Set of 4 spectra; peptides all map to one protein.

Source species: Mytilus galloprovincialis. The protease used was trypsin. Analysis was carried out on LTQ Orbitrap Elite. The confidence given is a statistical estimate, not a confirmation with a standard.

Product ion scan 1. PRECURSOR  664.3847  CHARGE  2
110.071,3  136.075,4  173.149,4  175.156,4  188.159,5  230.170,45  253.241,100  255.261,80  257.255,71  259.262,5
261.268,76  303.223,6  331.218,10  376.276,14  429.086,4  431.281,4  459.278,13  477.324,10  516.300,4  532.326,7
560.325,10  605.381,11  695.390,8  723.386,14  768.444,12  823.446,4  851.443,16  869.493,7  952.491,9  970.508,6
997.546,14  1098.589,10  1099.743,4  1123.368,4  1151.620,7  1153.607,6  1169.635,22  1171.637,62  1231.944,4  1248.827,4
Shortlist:
1) (tmt)-TQTYQTK(tmt) [99%]
Fragment matches: [(136.075, "Y immonium"), (230.170, "whole tag"), (303.223, "a1"), (331.218, "b1"), (376.276, "y1"), (431.281, "a2"), (459.278, "b2"), (477.324, "y2"), (532.326, "a3"), (560.325, "b3"), (605.381, "y3"), (695.390, "a4"), (723.386, "b4"), (768.444, "y4"), (823.446, "a5"), (851.443, "b5"), (869.493, "y5"), (952.491, "b6"), (997.546, "y6")]

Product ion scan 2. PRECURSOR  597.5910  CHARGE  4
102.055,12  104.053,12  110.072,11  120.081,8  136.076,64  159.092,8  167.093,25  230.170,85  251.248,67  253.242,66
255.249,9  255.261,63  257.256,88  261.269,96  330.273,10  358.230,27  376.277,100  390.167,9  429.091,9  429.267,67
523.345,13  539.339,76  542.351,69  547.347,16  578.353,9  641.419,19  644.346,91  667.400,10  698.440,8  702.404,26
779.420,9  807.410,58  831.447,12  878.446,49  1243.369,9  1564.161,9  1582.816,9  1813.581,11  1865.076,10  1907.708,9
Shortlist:
1) (tmt)-QAIVGGESK(tmt)VEEYYK(tmt) [99%]
Fragment matches: [(102.055, "E immonium"), (136.076, "Y immonium"), (230.170, "whole tag"), (358.230, "b1"), (376.277, "y1"), (429.267, "b2"), (539.339, "y2"), (542.351, "b3"), (641.419, "b4"), (698.440, "b5"), (702.404, "y3"), (831.447, "y4")]

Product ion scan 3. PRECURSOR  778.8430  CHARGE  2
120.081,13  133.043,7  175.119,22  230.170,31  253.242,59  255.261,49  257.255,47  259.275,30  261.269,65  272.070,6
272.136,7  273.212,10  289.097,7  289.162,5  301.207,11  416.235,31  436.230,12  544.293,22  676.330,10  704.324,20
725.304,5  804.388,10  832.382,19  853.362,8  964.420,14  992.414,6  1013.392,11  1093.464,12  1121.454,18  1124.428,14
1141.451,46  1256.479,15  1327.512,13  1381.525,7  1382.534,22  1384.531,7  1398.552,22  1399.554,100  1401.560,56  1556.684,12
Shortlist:
1) (tmt)-ADQC(cam)QC(cam)EFNR [99%]
Fragment matches: [(120.081, "F immonium"), (133.043, "C(cam) immonium"), (175.119, "y1"), (230.170, "whole tag"), (272.136, "y2-NH3"), (273.212, "a1"), (289.162, "y2"), (301.207, "b1"), (416.235, "b2"), (436.230, "y3"), (544.293, "b3"), (676.330, "a4"), (704.324, "b4"), (725.304, "y5"), (804.388, "a5"), (832.382, "b5"), (853.362, "y6"), (964.420, "a6"), (992.414, "b6"), (1013.392, "y7"), (1093.464, "a7"), (1121.454, "b7"), (1124.428, "y8-NH3"), (1141.451, "y8"), (1256.479, "y9"), (1556.684, "prec")]

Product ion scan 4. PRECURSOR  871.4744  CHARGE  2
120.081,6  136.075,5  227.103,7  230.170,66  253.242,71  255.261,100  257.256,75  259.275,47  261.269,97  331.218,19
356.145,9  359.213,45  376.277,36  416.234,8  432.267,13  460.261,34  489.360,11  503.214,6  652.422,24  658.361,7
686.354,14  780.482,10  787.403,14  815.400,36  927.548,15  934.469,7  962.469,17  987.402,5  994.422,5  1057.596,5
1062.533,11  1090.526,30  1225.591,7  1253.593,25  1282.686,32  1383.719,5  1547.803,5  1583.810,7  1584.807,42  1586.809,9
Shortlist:
1) (tmt)-ETPEEFQYIK(tmt) [99%]
Fragment matches: [(120.081, "F immonium"), (136.075, "Y immonium"), (230.170, "whole tag"), (331.218, "a1"), (356.145, "int. PEE"), (359.213, "b1"), (376.277, "y1"), (432.267, "a2"), (460.261, "b2"), (489.360, "y2"), (503.214, "int. PEEF"), (652.422, "y3"), (658.361, "a4"), (686.354, "b4"), (780.482, "y4"), (787.403, "a5"), (815.400, "b5"), (927.548, "y5"), (934.469, "a6"), (962.469, "b6"), (1062.533, "a7"), (1090.526, "b7"), (1225.591, "a8"), (1253.593, "b8"), (1282.686, "y8"), (1383.719, "y9")]

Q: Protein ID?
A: SCO-spondin (MGAL_10B040589, A0A8B6DPQ0).